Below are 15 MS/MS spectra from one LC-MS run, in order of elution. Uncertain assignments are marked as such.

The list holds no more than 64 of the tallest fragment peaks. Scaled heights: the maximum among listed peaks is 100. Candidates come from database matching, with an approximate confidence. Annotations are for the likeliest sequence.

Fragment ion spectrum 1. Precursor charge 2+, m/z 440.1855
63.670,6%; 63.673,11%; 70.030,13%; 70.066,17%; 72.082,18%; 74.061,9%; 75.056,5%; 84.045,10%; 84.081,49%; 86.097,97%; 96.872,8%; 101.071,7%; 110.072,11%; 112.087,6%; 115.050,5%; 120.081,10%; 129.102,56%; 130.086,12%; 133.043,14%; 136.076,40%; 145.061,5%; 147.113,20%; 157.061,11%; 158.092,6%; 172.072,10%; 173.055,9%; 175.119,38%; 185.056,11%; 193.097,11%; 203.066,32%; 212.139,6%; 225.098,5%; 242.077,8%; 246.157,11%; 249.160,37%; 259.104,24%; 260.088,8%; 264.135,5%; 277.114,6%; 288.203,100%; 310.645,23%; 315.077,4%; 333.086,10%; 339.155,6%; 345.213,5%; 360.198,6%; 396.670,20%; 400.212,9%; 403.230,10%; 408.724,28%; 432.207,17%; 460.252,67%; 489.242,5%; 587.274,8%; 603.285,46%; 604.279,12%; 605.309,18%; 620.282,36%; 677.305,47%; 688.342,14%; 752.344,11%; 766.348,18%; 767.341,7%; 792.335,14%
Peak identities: imm(L/I) (86.097) | imm(R-NH3) (112.087) | imm(C(cam)) (133.043) | internal N[Deamidated]G-CO (145.061) | y1-NH3+ (158.092) | internal N[Deamidated]G (173.055) | y1+ (175.119) | b2-H2O+ (185.056) | b2+ (203.066) | b3-H2O+ (242.077) | b3+ (260.088) | y2+ (288.203) | y5++ (310.645) | internal N[Deamidated]GC[Carbamidomethyl] (333.086) | y6++ (339.155) | y7++ (396.670) | y3+ (403.230) | y4+ (460.252) | y5+ (620.282) | y6+ (677.305) | y7+ (792.335)
Hits:
* SN[Deamidated]GC[Carbamidomethyl]GDLR [0.99]
Modified residues: deamidation on N2 and carbamidomethylation on C4
Bond coverage: 7 of 7
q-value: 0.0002

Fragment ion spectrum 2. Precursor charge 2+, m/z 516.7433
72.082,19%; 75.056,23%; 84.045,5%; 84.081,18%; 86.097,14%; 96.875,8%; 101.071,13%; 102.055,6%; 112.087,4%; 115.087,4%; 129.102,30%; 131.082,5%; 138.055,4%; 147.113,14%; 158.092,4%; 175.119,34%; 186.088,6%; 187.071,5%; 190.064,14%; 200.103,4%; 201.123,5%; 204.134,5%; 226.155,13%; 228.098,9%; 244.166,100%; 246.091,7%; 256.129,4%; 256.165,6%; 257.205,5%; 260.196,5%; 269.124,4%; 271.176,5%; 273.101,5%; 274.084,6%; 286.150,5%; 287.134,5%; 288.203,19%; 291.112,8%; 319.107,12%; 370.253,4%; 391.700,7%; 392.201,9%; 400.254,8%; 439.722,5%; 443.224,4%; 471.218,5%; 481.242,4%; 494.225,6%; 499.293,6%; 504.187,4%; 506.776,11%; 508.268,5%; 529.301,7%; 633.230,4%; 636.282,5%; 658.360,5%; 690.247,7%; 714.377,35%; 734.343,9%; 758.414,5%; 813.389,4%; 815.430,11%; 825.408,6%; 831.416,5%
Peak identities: imm(V) (72.082) | imm(E-H2O) (84.045) | imm(K-NH3) (84.081) | imm(Q) (101.071) | imm(E) (102.055) | y1-H2O+ (129.102) | y1+ (147.113) | a1+ (190.064) | y2-H2O+ (226.155) | y2+ (244.166) | internal TGQ-H2O (269.124) | internal TGQ (287.134) | a2+ (291.112) | b2+ (319.107) | y4+ (400.254) | b4+ (504.187) | y5+ (529.301) | b5+ (633.230) | b6+ (690.247) | y7+ (714.377) | y8+ (815.430)
Hits:
* [Carbamidomethyl]-C[Carbamidomethyl]TGQEGVPK [0.90]
Modified residues: carbamidomethylation on the N-terminus and carbamidomethylation on C1
Bond coverage: 7 of 8
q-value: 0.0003

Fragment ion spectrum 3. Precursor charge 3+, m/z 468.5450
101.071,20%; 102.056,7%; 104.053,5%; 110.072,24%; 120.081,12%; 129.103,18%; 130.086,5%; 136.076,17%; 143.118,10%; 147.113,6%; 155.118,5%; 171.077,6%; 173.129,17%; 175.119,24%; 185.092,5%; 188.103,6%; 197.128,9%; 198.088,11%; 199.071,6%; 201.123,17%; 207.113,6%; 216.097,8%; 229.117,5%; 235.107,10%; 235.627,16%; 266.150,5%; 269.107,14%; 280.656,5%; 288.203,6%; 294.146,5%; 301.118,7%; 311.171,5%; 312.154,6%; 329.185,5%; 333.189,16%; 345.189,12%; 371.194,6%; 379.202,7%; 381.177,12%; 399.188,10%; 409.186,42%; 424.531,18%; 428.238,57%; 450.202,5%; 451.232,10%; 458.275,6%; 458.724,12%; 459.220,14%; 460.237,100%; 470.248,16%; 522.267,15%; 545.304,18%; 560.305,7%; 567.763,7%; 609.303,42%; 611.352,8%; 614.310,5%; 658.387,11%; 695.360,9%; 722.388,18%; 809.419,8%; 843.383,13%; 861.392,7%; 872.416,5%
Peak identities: imm(M) (104.053) | imm(H) (110.072) | imm(F) (120.081) | y1+ (175.119) | y4++ (235.627) | b2+ (269.107) | y3+ (333.189) | y7++ (379.202) | y11+++ (424.531) | y4+ (470.248) | y10++ (567.763) | y8+ (872.416)
Hits:
* MHDFDSSIHASR picked at isotope +1 [0.99]
Modified residues: none
Bond coverage: 7 of 11
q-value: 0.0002

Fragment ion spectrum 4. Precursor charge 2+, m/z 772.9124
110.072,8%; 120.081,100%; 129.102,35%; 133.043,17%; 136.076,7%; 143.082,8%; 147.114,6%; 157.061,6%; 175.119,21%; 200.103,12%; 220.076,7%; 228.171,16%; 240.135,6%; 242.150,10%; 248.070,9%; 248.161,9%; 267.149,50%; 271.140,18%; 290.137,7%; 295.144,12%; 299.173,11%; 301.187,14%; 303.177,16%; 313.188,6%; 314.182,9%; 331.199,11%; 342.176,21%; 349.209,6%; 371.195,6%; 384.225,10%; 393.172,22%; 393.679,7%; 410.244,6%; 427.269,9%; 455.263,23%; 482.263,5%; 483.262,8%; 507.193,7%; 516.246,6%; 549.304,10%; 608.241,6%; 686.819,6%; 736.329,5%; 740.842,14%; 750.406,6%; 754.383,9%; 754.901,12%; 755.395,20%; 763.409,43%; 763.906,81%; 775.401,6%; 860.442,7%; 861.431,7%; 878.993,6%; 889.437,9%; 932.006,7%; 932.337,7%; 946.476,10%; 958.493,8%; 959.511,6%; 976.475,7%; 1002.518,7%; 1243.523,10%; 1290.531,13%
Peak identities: y1+ (175.119) | b2+ (242.150) | b3+ (299.173) | b5-NH3+ (482.263) | y5+ (549.304) | parent-H2O++ (763.409) | parent-NH3++ (763.906) | y7+ (775.401)
Hits:
* QLGVTNRPESSLSR picked at isotope +1 [0.45]
* none of these [0.55]

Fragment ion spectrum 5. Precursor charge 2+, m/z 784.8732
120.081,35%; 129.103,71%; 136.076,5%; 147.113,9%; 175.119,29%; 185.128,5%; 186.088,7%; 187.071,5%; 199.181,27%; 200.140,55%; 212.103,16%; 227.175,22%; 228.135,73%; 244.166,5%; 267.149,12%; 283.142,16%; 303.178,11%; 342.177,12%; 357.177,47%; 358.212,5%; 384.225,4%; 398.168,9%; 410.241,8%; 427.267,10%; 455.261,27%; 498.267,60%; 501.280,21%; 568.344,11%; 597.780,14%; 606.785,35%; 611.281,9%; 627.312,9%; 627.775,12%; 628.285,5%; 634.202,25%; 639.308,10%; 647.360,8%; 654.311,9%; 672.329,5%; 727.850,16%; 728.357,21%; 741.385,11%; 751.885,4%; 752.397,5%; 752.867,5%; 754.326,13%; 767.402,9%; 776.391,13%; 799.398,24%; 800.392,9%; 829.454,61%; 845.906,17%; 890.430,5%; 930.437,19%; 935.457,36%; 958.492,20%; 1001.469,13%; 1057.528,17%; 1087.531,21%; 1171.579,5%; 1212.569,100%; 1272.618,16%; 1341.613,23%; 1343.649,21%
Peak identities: a1+ (129.103) | y1+ (175.119) | internal NA (186.088) | a2+ (200.140) | internal PN (212.103) | b2+ (228.135) | internal PNA (283.142) | b3+ (357.177) | y4+ (498.267) | y11-H2O++ (597.780) | y11++ (606.785) | y5+ (627.312) | b6+ (639.308) | y6+ (728.357) | y7+ (799.398) | y8+ (930.437) | y9+ (1001.469) | y11+ (1212.569) | y12+ (1341.613)
Hits:
* [Carbamidomethyl]-VAEPNAMATEPPER [0.70]
* none of these [0.30]

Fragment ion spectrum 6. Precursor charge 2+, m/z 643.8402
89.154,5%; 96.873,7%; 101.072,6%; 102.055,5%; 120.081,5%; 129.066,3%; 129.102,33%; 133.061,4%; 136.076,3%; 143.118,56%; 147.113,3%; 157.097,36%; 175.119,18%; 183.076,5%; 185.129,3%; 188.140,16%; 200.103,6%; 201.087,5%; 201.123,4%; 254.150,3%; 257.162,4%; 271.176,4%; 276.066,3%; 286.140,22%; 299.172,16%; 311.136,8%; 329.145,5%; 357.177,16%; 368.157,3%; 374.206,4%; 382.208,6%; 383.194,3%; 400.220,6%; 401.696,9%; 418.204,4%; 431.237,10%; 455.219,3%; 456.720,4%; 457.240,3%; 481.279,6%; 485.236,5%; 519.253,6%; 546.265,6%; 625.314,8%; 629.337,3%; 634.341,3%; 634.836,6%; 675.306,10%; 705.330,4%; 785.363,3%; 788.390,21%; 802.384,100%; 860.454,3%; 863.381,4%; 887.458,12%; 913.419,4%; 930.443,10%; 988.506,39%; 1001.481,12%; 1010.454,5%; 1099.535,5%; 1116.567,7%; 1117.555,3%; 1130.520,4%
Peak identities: imm(Q) (101.072) | imm(E) (102.055) | a1+ (143.118) | y1+ (175.119) | internal GAA (200.103) | a2+ (271.176) | b2+ (299.172) | b3-H2O+ (382.208) | b3-NH3+ (383.194) | b3+ (400.220) | y5+ (431.237) | b4-H2O+ (481.279) | y6+ (546.265) | parent-H2O++ (634.836) | y7+ (675.306) | y8+ (788.390) | y9+ (887.458) | y10+ (988.506) | y11-NH3+ (1099.535) | y11+ (1116.567)
Hits:
* [Carbamidomethyl]-IQTVLEDGGAAR [0.85]
* none of these [0.15]
Modified residues: carbamidomethylation on the N-terminus
Bond coverage: 8 of 11
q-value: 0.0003

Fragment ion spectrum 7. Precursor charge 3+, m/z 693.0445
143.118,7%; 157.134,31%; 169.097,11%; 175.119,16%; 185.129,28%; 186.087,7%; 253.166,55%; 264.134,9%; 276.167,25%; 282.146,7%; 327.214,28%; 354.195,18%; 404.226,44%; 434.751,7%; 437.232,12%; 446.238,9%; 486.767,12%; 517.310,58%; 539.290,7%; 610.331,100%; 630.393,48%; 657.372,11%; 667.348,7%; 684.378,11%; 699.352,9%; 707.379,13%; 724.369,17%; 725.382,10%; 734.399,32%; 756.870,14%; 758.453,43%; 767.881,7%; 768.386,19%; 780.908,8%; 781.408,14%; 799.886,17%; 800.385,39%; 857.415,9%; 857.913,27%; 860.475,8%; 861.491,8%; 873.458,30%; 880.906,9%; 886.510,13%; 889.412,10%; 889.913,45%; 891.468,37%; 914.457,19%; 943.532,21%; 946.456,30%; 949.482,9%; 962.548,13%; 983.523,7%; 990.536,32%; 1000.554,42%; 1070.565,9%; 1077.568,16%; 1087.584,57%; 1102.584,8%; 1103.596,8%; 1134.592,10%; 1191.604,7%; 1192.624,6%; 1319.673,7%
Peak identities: a1+ (143.118) | y1+ (175.119) | internal GQ (186.087) | internal PPS-H2O (264.134) | y2+ (276.167) | internal PPS (282.146) | b2+ (327.214) | b6++ (354.195) | y3+ (404.226) | y7-H2O++ (434.751) | b8-H2O++ (437.232) | b8++ (446.238) | b9-H2O++ (486.767) | y4+ (517.310) | b10++ (539.290) | b5+ (610.331) | y5+ (630.393) | b6+ (707.379) | b14++ (724.369) | y14++ (734.399) | y6+ (758.453) | b15++ (780.908) | b15++ iso1 (781.408) | b8-H2O+ (873.458) | y7+ (886.510) | b8+ (891.468) | y8+ (943.532) | a9+ (962.548) | y9-NH3+ (983.523) | b9+ (990.536) | y9+ (1000.554) | y10-NH3+ (1070.565) | b10+ (1077.568) | y10+ (1087.584) | b11+ (1134.592) | b12+ (1191.604) | b13+ (1319.673)
Hits:
* [Carbamidomethyl]-LRPGEPPSVSGGQQLLQTR [0.55]
* LRPGE[Carbamidomethyl]PPSVSGGQQLLQTR [0.05]
* none of these [0.40]

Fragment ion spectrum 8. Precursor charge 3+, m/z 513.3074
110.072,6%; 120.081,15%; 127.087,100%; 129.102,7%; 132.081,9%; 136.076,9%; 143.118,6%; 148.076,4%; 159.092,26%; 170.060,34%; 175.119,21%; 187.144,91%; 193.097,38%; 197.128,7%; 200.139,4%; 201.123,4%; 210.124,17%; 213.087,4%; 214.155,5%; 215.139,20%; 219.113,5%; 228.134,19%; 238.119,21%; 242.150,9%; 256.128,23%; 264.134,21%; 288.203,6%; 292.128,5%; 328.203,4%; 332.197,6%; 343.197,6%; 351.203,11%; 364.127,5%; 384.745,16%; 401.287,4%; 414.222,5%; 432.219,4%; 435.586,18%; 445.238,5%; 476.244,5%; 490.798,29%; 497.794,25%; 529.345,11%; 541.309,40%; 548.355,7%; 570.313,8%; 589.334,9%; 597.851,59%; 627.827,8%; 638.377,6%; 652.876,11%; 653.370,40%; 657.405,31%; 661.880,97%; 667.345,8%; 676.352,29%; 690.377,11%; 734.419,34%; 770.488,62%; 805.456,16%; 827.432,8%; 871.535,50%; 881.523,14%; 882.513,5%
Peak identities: y1+ (175.119) | a2+ (187.144) | b2-H2O+ (197.128) | b2+ (215.139) | y5++ (328.203) | b3+ (343.197) | y6++ (384.745) | y8++ (497.794) | y9++ (541.309) | y10-NH3++ (589.334) | y10++ (597.851) | y5-NH3+ (638.377) | y11-H2O++ (652.876) | y11-NH3++ (653.370) | y11++ (661.880)
Hits:
* TLQLSPELPLNRR picked at isotope +1 [0.90]
Modified residues: none
Bond coverage: 7 of 12
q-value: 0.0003

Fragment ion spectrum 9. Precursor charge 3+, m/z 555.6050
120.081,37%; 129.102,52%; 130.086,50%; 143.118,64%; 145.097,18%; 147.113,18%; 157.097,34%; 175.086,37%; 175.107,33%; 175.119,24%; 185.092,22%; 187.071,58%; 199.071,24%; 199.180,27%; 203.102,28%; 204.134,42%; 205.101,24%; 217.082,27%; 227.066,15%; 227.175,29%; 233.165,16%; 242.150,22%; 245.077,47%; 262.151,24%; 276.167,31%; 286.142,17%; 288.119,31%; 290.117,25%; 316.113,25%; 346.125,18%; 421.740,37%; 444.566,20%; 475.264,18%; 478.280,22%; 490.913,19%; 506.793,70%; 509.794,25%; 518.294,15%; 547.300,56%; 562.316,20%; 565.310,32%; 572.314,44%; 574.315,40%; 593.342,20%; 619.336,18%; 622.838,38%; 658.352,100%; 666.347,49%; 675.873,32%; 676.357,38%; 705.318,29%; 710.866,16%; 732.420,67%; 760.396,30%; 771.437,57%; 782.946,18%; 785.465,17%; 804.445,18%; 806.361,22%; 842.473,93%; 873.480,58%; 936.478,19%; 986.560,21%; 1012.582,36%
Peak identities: y1-H2O+ (129.102) | y1-NH3+ (130.086) | y1+ (147.113) | y2+ (204.134) | a2+ (217.082) | b2-H2O+ (227.066) | b2+ (245.077) | a3+ (288.119) | b3+ (316.113) | y9++ (509.794) | y10-H2O++ (565.310) | y10++ (574.315) | y11-H2O++ (666.347) | y6+ (676.357) | y12++ (710.866) | y7+ (804.445)
Hits:
* EDAW[Oxidation]ETLKTELEGK [0.90]
Modified residues: oxidation on W4
Bond coverage: 8 of 13
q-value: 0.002

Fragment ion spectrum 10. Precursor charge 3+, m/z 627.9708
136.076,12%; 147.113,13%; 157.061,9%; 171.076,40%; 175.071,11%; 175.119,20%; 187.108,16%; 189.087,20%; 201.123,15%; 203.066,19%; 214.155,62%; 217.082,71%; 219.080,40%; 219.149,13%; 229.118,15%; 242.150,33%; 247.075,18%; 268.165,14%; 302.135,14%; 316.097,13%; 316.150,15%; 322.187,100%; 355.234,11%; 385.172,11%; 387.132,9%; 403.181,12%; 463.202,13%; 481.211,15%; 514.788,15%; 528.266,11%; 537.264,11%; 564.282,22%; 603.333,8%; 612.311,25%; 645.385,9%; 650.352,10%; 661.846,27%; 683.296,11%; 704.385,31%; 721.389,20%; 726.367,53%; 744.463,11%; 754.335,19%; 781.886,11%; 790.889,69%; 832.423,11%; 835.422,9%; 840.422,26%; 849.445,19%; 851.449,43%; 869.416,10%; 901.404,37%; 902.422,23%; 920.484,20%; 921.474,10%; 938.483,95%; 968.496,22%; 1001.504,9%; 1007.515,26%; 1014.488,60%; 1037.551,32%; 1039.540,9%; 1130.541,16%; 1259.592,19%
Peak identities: imm(Y) (136.076) | a2+ (175.071) | y1+ (175.119) | b2+ (203.066) | b3+ (302.135) | y2+ (322.187) | y10++ (612.311) | y11++ (661.846) | y12++ (726.367) | y13-H2O++ (781.886) | y13++ (790.889) | y14++ (840.422) | b11-H2O+ (1259.592)
Hits:
* SDVEEVYLADRPAN[Deamidated]FR [0.85]
* none of these [0.15]
Modified residues: deamidation on N14
Bond coverage: 7 of 15
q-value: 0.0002

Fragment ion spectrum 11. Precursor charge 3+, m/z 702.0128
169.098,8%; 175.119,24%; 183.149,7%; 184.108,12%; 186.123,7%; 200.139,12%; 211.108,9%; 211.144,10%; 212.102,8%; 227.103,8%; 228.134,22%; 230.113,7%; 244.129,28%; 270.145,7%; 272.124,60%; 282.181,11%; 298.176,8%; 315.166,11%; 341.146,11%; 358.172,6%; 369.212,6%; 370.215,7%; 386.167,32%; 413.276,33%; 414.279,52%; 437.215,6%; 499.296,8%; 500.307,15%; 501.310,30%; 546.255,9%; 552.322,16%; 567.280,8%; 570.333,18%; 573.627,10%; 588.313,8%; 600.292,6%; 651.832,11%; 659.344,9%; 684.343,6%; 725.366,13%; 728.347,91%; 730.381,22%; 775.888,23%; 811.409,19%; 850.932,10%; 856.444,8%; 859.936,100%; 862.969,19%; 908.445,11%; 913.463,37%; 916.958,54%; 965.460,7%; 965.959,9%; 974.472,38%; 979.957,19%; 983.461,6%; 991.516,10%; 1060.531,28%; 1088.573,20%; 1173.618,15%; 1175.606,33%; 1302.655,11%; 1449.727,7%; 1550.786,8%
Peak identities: internal PA (169.098) | y1+ (175.119) | internal NP-CO (184.108) | internal GK (186.123) | internal NP (212.102) | a2+ (244.129) | internal PAT (270.145) | b2+ (272.124) | a3+ (358.172) | b3+ (386.167) | y3+ (437.215) | internal PATFE (546.255) | y15+++ (573.627) | y11++ (651.832) | internal PATFEL (659.344) | y12++ (725.366) | y6+ (728.347) | y13++ (775.888) | y14++ (811.409) | y15-H2O++ (850.932) | y7+ (856.444) | y15++ (859.936) | y16-NH3++ (908.445) | y8+ (913.463) | y16++ (916.958) | b17++ (965.460) | y17-NH3++ (965.959) | y17++ (974.472) | y9+ (1060.531) | y10+ (1173.618) | y11+ (1302.655) | y12+ (1449.727) | y13+ (1550.786)
Hits:
* [Carbamidomethyl]-VDNPATFELFGKPGHFDR [0.80]
* none of these [0.20]

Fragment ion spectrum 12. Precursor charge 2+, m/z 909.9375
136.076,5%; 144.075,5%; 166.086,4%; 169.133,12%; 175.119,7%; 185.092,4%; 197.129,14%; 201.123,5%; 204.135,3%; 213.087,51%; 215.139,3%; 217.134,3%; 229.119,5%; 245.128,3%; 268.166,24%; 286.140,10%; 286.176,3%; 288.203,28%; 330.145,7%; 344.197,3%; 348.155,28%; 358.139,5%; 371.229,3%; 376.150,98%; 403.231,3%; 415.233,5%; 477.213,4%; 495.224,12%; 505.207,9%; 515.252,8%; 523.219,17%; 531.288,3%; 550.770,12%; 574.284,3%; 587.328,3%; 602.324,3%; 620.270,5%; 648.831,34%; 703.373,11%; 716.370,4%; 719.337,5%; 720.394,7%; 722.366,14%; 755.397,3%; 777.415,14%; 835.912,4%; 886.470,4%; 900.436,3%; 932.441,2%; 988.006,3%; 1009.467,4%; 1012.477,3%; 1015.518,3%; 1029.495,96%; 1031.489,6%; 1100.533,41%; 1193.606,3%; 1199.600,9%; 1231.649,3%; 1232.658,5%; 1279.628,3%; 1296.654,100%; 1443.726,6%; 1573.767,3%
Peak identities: imm(Y) (136.076) | internal PV-CO (169.133) | y1+ (175.119) | a2+ (185.092) | internal PV (197.129) | internal DI-CO (201.123) | b2+ (213.087) | internal FP-CO (217.134) | internal DI (229.119) | internal FP (245.128) | internal PVA (268.166) | y2+ (288.203) | internal FPV (344.197) | a3+ (348.155) | b3-H2O+ (358.139) | b3+ (376.150) | y3+ (403.231) | internal FPVA (415.233) | a4+ (495.224) | b4-H2O+ (505.207) | y9++ (515.252) | b4+ (523.219) | y4+ (531.288) | y10++ (550.770) | y5+ (602.324) | b5+ (620.270) | y12++ (648.831) | y6+ (703.373) | b6+ (719.337) | y13++ (722.366) | y8+ (932.441) | y9-NH3+ (1012.477) | y9+ (1029.495) | y10+ (1100.533) | y11+ (1199.600) | y12-NH3+ (1279.628) | y12+ (1296.654) | y13+ (1443.726)
Hits:
* [Delta:H(2)C(2)]-EGYFPVAPNDTAQDIR [0.90]
Modified residues: an acetaldehyde adduct on the N-terminus
Bond coverage: 13 of 15
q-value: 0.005

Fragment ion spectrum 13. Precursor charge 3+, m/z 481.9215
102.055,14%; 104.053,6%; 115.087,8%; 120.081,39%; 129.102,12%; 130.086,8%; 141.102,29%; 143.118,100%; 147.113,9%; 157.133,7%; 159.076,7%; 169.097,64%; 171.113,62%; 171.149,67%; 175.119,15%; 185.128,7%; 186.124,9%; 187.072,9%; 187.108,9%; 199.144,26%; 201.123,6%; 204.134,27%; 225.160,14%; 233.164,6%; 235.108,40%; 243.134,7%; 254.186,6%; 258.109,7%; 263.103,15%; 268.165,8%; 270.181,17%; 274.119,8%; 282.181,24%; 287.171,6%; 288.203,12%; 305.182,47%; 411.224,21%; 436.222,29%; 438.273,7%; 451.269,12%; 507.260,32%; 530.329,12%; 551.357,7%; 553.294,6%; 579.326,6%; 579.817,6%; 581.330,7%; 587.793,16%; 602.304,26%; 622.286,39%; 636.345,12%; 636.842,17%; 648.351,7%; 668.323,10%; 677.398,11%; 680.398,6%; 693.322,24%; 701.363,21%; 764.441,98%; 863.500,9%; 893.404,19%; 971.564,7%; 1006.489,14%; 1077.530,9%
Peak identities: imm(E) (102.055) | imm(M) (104.053) | a2+ (143.118) | b2+ (171.113) | y1-H2O+ (186.124) | y1-NH3+ (187.108) | y1+ (204.134) | internal AAD (258.109) | internal VPA (268.165) | b3+ (270.181) | internal PAI (282.181) | y2-H2O+ (287.171) | y2+ (305.182) | internal PAIE (411.224) | y3+ (436.222) | b5+ (438.273) | y4+ (507.260) | b6+ (551.357) | internal PAIEAA (553.294) | y11++ (587.793) | y5+ (622.286) | b7+ (680.398) | y6+ (693.322) | y8+ (893.404) | y9+ (1006.489) | y10+ (1077.530)
Hits:
* GLVPAIEAADAMTK[Carbamidomethyl] [0.75]
* none of these [0.25]

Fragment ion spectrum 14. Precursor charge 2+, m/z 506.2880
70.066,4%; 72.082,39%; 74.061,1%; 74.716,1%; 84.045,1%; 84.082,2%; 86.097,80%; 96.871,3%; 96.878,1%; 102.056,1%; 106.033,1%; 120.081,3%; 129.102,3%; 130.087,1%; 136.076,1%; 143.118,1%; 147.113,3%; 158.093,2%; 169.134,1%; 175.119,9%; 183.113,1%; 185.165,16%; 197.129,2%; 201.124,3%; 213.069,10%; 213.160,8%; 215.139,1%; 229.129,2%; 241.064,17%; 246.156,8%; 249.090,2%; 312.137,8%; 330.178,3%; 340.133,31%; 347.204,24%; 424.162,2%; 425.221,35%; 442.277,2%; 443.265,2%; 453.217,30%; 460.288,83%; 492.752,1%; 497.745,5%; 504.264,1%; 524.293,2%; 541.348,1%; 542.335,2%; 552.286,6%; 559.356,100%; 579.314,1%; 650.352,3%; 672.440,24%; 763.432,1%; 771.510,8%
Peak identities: imm(P) (70.066) | imm(V) (72.082) | imm(T) (74.061) | imm(L/I) (86.097) | y1-NH3+ (158.093) | internal PV-CO (169.134) | y1+ (175.119) | internal VI-CO (185.165) | internal PV (197.129) | a2+ (213.069) | internal VI (213.160) | internal LT (215.139) | y2-NH3+ (229.129) | b2+ (241.064) | y2+ (246.156) | a3+ (312.137) | y3-NH3+ (330.178) | b3+ (340.133) | y3+ (347.204) | a4+ (425.221) | y4-H2O+ (442.277) | y4-NH3+ (443.265) | b4+ (453.217) | y4+ (460.288) | a5+ (524.293) | y5-H2O+ (541.348) | y5-NH3+ (542.335) | b5+ (552.286) | y5+ (559.356) | y6+ (672.440) | y7+ (771.510)
Hits:
* C[Pyro-carbamidomethyl]PVIVLTAR [0.75]
* none of these [0.25]

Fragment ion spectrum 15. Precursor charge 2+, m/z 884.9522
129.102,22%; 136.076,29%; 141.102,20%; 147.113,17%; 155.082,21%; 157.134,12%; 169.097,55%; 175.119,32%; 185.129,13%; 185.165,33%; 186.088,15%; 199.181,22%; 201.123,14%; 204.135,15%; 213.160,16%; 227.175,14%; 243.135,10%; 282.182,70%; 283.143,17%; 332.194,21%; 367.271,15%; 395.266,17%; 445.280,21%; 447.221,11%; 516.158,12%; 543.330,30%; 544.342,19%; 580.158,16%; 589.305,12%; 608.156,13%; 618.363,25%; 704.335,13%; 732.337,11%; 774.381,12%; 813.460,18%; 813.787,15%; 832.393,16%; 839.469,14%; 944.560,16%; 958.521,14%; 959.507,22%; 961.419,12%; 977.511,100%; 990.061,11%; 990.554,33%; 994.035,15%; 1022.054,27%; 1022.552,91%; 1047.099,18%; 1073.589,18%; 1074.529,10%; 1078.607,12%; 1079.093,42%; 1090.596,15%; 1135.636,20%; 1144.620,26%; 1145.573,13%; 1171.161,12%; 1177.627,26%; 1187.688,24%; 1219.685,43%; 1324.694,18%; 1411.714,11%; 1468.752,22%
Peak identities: y1-H2O+ (129.102) | y1+ (147.113) | b2-H2O+ (155.082) | b3-H2O+ (283.143) | y4-H2O+ (543.330) | y5+ (618.363) | internal PFDGW[Oxidation]L (732.337) | b8-H2O+ (774.381) | y8-H2O+ (959.507) | y8+ (977.511) | y9+ (1090.596) | y10+ (1177.627) | y11+ (1324.694) | y13+ (1468.752)
Hits:
* ATQGSFSLPFDGW[Oxidation]LVK [0.70]
* none of these [0.30]

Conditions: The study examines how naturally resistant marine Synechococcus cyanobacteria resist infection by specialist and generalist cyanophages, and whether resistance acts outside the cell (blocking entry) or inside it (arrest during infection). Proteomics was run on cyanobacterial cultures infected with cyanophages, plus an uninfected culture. Experimental condition: organism: Synechococcus; treatment: cyanophage infection. The digesting enzyme was trypsin. Spectra from Q Exactive, fragmentation method HCD.